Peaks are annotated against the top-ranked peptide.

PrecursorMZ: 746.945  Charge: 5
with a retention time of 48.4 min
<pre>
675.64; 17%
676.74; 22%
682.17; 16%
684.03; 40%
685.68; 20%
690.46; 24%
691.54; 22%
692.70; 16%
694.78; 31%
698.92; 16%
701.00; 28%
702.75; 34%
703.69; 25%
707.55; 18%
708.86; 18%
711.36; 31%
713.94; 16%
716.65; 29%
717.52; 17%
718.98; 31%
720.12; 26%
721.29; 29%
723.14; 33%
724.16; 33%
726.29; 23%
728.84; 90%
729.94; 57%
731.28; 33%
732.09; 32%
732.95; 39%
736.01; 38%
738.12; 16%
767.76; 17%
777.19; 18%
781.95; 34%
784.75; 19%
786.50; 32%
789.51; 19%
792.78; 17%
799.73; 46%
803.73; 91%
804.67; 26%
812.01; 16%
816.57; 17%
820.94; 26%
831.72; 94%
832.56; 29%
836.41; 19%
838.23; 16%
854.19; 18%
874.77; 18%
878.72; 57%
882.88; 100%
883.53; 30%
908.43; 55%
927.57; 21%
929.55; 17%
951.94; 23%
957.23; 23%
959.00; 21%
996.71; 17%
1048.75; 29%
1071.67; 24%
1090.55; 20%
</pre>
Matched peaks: none made
Match: ELSGLPSGPSAGSC[+57.0215]PPPPPPC[+57.0215]PPPPPVSTISC[+57.0215]SYESA (40%); else none of these (60%)
Neutral mass: 3729.689 Da

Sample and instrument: The sample is from Homo sapiens. Conditions of this sample: strain: HEK293T; material: cells; genotype: overexpression of Flag-Lck and Myc-SUMO1 T95R; extract: anti-Flag immunoprecipitate, SDS-PAGE gel band. The digest was prepared with trypsin. Spectra from LTQ Orbitrap Elite, fragmentation method CID. MS2 resolution: low (0.5 m/z tolerance).